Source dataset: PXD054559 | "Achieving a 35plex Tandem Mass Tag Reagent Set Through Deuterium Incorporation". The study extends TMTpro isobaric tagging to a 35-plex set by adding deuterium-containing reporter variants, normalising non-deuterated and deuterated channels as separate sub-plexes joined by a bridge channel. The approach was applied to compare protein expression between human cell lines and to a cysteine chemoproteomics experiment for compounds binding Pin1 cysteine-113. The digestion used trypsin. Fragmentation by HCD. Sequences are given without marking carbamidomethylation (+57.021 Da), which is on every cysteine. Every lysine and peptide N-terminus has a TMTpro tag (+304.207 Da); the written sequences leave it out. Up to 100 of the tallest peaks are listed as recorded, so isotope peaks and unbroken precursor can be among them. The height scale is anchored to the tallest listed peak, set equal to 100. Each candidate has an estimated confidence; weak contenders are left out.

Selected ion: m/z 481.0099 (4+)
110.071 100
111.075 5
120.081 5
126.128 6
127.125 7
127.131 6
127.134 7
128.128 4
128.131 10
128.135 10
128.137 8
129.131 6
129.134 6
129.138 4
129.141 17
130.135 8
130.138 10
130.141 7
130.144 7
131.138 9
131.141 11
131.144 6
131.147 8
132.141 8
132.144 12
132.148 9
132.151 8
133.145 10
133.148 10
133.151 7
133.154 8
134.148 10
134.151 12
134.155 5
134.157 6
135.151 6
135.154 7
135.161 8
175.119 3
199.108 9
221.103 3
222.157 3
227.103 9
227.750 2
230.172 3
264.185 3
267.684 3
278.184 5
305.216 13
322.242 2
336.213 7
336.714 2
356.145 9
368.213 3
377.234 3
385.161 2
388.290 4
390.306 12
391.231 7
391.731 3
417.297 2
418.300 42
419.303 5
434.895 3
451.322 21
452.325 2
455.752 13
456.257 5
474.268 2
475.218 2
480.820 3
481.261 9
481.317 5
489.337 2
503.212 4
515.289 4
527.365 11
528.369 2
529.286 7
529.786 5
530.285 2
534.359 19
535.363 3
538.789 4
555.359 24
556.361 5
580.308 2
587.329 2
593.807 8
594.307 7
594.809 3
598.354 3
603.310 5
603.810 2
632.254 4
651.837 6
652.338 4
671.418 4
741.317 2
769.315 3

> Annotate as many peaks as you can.
451.322 [y1 +K] | 598.354 [y2 +M[+15.9949]] | 368.213 [y3²⁺ +H] | 418.300 [b1 +L] | 555.359 [b2 +H] | 278.184 [b2²⁺] | 391.231 [b4²⁺ +PE] | 455.752 [b5²⁺ +E] | 529.286 [b6²⁺ +F] | 593.807 [b7²⁺ +E] | 534.359 [y2-CH4SO] | 671.418 [y3-CH4SO] | 336.213 [y3-CH4SO²⁺] | 390.306 [a1] | 527.365 [a2] | 199.108 [int(PE-CO)] | 227.103 [int(PE)] | 356.145 [int(PEE)] | 503.212 [int(PEEF)] | 632.254 [int(PEEFE)] | 769.315 [int(PEEFEH)] | 110.071 [immonium H] | 120.081 [immonium F] | 305.216 [intact tag] | 126.128 [tag reporter] | 127.125 [tag reporter] | 127.131 [tag reporter] | 127.134 [tag reporter] | 128.128 [tag reporter] | 128.131 [tag reporter] | 128.135 [tag reporter] | 128.137 [tag reporter] | 129.131 [tag reporter] | 129.134 [tag reporter] | 129.138 [tag reporter] | 129.141 [tag reporter] | 130.135 [tag reporter] | 130.138 [tag reporter] | 130.141 [tag reporter] | 130.144 [tag reporter] | 131.138 [tag reporter] | 131.141 [tag reporter] | 131.144 [tag reporter] | 131.147 [tag reporter] | 132.141 [tag reporter] | 132.144 [tag reporter] | 132.148 [tag reporter] | 132.151 [tag reporter] | 133.145 [tag reporter] | 133.148 [tag reporter] | 133.151 [tag reporter] | 133.154 [tag reporter] | 134.148 [tag reporter] | 134.151 [tag reporter] | 134.155 [tag reporter] | 134.157 [tag reporter] | 135.151 [tag reporter] | 135.154 [tag reporter] | 135.161 [tag reporter] | 111.075 [immonium H 13C] | 336.714 [y3-CH4SO²⁺ 13C] | 391.731 [b4²⁺ 13C] | 419.303 [b1 13C] | 452.325 [y1 13C] | 456.257 [b5²⁺ 13C] | 528.369 [a2 13C] | 529.786 [b6²⁺ 13C] | 530.285 [b6²⁺ 13C2] | 535.363 [y2-CH4SO 13C] | 556.361 [b2 13C] | 594.307 [b7²⁺ 13C] | 594.809 [b7²⁺ 13C2]

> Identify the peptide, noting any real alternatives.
{"LHPEEFEHM[+15.9949]K": "confident, 99%"}